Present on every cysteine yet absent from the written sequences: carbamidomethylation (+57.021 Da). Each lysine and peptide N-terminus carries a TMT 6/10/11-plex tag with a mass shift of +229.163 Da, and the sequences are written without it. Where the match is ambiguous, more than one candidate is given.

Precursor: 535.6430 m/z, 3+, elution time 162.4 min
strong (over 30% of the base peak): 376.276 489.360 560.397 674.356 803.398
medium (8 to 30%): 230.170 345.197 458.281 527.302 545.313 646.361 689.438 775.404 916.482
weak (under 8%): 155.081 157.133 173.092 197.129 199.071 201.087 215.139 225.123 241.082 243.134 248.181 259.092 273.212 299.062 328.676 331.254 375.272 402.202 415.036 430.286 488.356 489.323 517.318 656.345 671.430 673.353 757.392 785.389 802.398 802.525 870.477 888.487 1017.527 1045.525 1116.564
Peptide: DLSEELEALK
How sure: 0.99
Lower-ranked matches: nothing close
Modified residues: only the fixed ones; Molecular formula: C65[13C]8H123N13[15N]2O24; Theoretical neutral mass: 1603.9074 Da; Source protein: Myosin-10 (MYH10, P35580); Taxon: Homo sapiens; Observed mass: 1603.907 Da; Order not fixed by the main ion series: none
Matched peaks: 173.092 -> internal-EA-CO | 201.087 -> internal-EA | 215.139 -> internal-EL-CO | 225.123 -> internal-EL-H2O | 230.170 -> tag ion | 241.082 -> internal-EE-H2O | 243.134 -> internal-EL | 259.092 -> internal-EE | 345.197 -> b1 | 376.276 -> y1 | 430.286 -> a2 | 458.281 -> b2 | 489.360 -> y2 | 517.318 -> a3 | 527.302 -> b3-H2O | 545.313 -> b3 | 560.397 -> y3 | 646.361 -> a4 | 656.345 -> b4-H2O | 671.430 -> y4-H2O | 674.356 -> b4 | 689.438 -> y4 | 775.404 -> a5 | 785.389 -> b5-H2O | 802.525 -> y5 | 803.398 -> b5 | 888.487 -> a6 | 916.482 -> b6 | 1017.527 -> a7 | 1045.525 -> b7 | 1116.564 -> b8

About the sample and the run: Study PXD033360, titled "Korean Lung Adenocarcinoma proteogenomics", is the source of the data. Sampled organism(s): Homo sapiens. Sample details: material: lung tissue; clinical group: never-smoker lung adenocarcinoma without EGFR or ALK alteration; extract: tryptic peptides, high-pH reversed-phase fraction, global proteome; fraction: 2. Digestion: trypsin. Tandem mass spectra were obtained on Q Exactive by means of HCD fragmentation.